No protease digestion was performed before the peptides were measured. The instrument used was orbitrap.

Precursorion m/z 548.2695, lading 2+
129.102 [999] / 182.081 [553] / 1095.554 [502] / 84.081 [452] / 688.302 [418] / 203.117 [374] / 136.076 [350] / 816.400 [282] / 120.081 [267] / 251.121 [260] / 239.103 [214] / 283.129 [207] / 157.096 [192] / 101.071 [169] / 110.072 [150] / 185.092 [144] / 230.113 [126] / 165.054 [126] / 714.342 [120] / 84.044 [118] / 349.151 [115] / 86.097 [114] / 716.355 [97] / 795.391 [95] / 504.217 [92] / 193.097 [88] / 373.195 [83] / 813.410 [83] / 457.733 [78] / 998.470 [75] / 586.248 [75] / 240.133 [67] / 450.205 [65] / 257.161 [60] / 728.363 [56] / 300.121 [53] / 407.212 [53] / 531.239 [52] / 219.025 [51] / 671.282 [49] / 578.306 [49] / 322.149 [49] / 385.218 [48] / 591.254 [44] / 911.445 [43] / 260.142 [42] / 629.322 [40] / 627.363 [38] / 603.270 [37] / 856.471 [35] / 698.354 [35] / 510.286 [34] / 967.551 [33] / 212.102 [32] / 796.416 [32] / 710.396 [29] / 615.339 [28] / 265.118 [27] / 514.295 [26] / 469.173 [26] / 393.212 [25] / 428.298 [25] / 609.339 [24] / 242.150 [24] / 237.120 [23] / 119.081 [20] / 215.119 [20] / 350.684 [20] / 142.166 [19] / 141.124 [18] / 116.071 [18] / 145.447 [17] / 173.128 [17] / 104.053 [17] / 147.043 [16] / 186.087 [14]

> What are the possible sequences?
PSDGTQKVTY
Chance of being right: 99%

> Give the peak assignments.
y1 +Y	182.081
y2 +T	283.129
y4 +KV	510.286
y7 +GTQ	796.416
y8 +D	911.445
y9 +S	998.470
b2 +PS	185.092
b3 +D	300.121
b6 +GTQ	586.248
b7 +K	714.342
b8 +V	813.410
b8^2	407.212
b9^2 +T	457.733
y2-H2O	265.118
b8-H2O	795.391
a2	157.096
imm Q-NH3	84.044
imm K-NH3	84.081
imm Q	101.071
imm Y	136.076